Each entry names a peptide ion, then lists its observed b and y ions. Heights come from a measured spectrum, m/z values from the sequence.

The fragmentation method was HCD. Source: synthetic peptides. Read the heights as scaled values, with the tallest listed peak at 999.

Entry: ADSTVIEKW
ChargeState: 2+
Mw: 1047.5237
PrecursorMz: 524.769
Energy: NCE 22
mz: [187.0713, 205.0972, 274.1034, 333.1921, 337.6972, 375.1510, 388.2211, 422.7242, 431.7371, 462.2347, 474.2195, 489.2505, 575.3188, 587.3035, 674.3872, 716.3461, 775.4349, 844.4411, 862.4669, 977.4938]
intensity: [390, 330, 120, 270, 20, 100, 10, 170, 130, 310, 270, 20, 999, 120, 509, 110, 200, 160, 500, 80]
ann: ["b2", "y1", "b3", "y2", "y5(2+)", "b4", "y6(2+)", "b8(2+)", "y7(2+)", "y3", "b5", "y8(2+)", "y4", "b6", "y5", "b7", "y6", "b8", "y7", "y8"]

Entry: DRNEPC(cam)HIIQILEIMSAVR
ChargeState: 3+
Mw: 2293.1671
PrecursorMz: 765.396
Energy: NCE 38
mz: [175.1190, 272.1353, 274.1874, 306.6404, 345.2245, 386.1783, 386.6558, 432.2565, 455.1852, 511.7273, 515.2208, 563.2970, 568.2693, 580.3288, 612.2736, 632.2986, 676.3810, 688.8406, 772.3043, 805.4236, 809.9039, 909.3632, 918.5077, 1022.4473, 1031.5918, 1135.5312, 1159.6504, 1272.7344, 1385.8185]
intensity: [180, 20, 20, 20, 30, 20, 40, 80, 999, 470, 160, 140, 200, 10, 40, 310, 190, 60, 509, 240, 20, 280, 320, 50, 170, 20, 200, 150, 10]
ann: ["y1", "b2", "y2", "b5(2+)", "y3", "b3", "b6(2+)", "y4", "b7(2+)", "b8(2+)", "b4", "y5", "b9(2+)", "y10(2+)", "b5", "b10(2+)", "y6", "b11(2+)", "b6", "y7", "b13(2+)", "b7", "y8", "b8", "y9", "b9", "y10", "y11", "y12"]

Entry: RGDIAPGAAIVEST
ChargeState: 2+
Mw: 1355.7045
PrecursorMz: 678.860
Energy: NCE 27
mz: [120.0655, 207.0975, 329.1568, 336.1401, 369.6983, 405.2169, 435.2086, 442.2408, 461.7589, 511.2931, 513.2780, 548.2926, 575.8144, 610.3307, 619.3297, 667.3522, 738.3893, 809.4265, 844.4411, 915.4782, 922.5105, 1021.5789, 1150.6215]
intensity: [140, 450, 60, 170, 190, 769, 110, 80, 999, 589, 569, 30, 120, 20, 70, 30, 200, 979, 150, 20, 949, 470, 350]
ann: ["y1", "y2", "b3", "y3", "b8(2+)", "b9(2+)", "y4", "b4", "b10(2+)", "b11(2+)", "b5", "y5", "b12(2+)", "b6", "y6", "b7", "b8", "b9", "y9", "y10", "b10", "b11", "b12"]

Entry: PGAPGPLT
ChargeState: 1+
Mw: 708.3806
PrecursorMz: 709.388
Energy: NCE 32
mz: [155.0815, 226.1186, 323.1714, 330.2024, 380.1928, 387.2238, 484.2766, 555.3137, 590.3297]
intensity: [110, 100, 80, 210, 110, 80, 999, 80, 150]
ann: ["b2", "b3", "b4", "y3", "b5", "y4", "y5", "y6", "b7"]

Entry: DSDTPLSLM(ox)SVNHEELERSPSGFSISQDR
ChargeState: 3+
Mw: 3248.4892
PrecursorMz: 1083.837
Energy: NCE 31
mz: [175.1190, 203.0663, 318.0932, 418.2045, 419.1409, 505.2365, 516.1936, 618.3206, 629.2777, 668.8339, 705.3526, 716.3098, 733.3552, 789.8972, 829.3938, 852.4210, 854.4185, 909.4424, 918.9398, 987.4692, 996.4745, 1044.4907, 1093.5272, 1094.0249, 1137.5409, 1180.5593, 1211.0586, 1267.6006, 1311.1167, 1336.6604, 1367.6587, 1416.1851]
intensity: [999, 295, 639, 49, 884, 98, 180, 49, 65, 164, 82, 98, 82, 164, 49, 65, 262, 82, 279, 344, 65, 573, 229, 279, 606, 590, 262, 147, 262, 442, 98, 229]
ann: ["y1", "b2", "b3", "y3", "b4", "y4", "b5", "y5", "b6", "y12(2+)", "y6", "b7", "y13(2+)", "y14(2+)", "b8", "y7", "y15(2+)", "y8", "y16(2+)", "y17(2+)", "y9", "y18(2+)", "y10", "y19(2+)", "y20(2+)", "y11", "y21(2+)", "y22(2+)", "y23(2+)", "y12", "y24(2+)", "y25(2+)"]